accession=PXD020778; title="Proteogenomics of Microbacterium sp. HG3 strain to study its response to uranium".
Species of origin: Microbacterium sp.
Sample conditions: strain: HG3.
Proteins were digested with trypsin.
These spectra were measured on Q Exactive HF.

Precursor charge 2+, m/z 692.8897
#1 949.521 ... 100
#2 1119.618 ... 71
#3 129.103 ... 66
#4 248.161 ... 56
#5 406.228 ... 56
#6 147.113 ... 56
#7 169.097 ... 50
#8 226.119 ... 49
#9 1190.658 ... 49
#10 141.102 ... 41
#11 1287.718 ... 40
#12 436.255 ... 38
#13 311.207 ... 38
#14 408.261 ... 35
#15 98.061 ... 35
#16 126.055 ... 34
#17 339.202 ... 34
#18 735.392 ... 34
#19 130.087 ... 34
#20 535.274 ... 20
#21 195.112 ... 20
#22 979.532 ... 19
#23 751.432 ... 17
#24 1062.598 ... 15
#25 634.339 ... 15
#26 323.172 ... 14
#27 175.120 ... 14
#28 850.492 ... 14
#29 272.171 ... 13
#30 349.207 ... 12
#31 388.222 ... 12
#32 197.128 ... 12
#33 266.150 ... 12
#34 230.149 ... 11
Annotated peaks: 129.10 (y1-H2O), 130.09 (y1-NH3), 141.10 (internal PA-CO), 147.11 (y1), 169.10 (internal PA), 195.11 (b2), 226.12 (internal PAG), 230.15 (y2-H2O), 248.16 (y2), 266.15 (b3), 323.17 (b4), 339.20 (internal PAGI), 349.21 (y3), 388.22 (y4-H2O), 406.23 (y4), 408.26 (a5), 436.26 (b5), 535.27 (y5), 634.34 (y6), 735.39 (y7), 751.43 (b8), 850.49 (b9), 949.52 (y9), 979.53 (b10), 1062.60 (y10), 1119.62 (y11), 1190.66 (y12), 1287.72 (y13)
Shortlist:
1. PPAGITLTVEGTTK, probability 0.99
Mods: none; Chemical formula: C61H105N15O21; Monoisotopic mass: 1383.7609 Da; Error: +2.8 ppm; Matched intensity: 87%; Backbone bonds with an ion: 12 of 13; Protein match: Large ribosomal subunit protein uL6 (rplF, A0AAD3X3L4); Location: 117-130; Precursor neutral mass: 1383.765 Da; Residues whose order the peaks leave open: T6-L7